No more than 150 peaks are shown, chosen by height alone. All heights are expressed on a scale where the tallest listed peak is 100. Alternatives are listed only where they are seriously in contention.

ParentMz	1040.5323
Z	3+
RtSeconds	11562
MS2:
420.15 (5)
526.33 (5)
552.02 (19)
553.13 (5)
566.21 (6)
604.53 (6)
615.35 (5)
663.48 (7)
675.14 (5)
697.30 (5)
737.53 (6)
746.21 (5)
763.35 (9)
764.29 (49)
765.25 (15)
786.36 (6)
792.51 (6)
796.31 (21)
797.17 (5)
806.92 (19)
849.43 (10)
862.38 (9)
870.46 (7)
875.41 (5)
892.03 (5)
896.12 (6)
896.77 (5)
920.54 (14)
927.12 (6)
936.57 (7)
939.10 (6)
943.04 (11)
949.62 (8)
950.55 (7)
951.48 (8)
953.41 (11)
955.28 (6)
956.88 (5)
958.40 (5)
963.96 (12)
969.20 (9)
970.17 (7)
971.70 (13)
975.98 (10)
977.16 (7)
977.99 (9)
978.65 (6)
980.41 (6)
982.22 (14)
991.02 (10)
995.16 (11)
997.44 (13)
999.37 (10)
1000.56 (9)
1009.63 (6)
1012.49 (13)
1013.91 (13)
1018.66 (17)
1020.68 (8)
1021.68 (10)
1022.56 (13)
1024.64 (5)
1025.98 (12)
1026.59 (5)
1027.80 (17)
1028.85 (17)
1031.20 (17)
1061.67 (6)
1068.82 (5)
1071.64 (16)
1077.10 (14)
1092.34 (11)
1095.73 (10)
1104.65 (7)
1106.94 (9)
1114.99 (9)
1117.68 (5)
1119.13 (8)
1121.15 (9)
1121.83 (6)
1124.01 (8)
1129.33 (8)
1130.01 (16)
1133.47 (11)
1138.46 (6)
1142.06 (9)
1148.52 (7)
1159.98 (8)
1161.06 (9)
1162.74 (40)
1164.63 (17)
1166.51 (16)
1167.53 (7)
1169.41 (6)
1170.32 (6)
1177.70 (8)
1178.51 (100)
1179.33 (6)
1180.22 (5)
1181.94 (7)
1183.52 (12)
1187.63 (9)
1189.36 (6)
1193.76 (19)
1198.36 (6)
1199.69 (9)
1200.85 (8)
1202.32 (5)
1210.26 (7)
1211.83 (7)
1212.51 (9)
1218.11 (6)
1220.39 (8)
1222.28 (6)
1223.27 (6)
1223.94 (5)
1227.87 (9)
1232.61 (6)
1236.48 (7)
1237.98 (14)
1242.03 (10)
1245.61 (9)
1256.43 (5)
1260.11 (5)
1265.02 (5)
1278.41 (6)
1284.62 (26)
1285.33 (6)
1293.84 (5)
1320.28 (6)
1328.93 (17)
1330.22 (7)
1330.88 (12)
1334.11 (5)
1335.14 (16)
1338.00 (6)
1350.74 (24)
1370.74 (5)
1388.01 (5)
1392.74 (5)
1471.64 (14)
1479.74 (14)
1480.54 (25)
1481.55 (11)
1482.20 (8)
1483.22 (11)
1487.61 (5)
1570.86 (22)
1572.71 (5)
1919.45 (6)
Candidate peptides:
1. [TMTpro]-DNYVPEVSALDQEIIEVDPDTK[TMTpro] with a sodium ion in place of a proton (+21.982 Da) (unlocalised)	40%
Assigned peaks: 420.15 is b1; 697.30 is b3; 764.29 is y4; 765.25 is y4 13C; 796.31 is b4; 797.17 is b4 13C; 806.92 is y11++; 862.38 is y5-NH3; 875.41 is b5-H2O; 1022.56 is b6; 1071.64 is b16++; 1121.15 is b17++; 1162.74 is y18++; 1178.51 is b18++; 1212.51 is y19++; 1284.62 is b20++ or y20-H2O++; 1335.14 is b21++; 1350.74 is y21++; 1392.74 is b10

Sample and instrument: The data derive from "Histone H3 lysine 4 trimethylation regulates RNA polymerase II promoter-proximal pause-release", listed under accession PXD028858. The sample analysed here came from Mus musculus. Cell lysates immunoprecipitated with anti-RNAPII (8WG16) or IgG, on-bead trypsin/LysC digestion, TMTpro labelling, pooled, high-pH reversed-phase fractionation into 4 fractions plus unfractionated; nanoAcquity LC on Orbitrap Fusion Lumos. The protein sample was treated with trypsin for digestion. Note that the data were acquired on Orbitrap Fusion Lumos with CID fragmentation. Expect fragment mass errors of up to 0.5 m/z.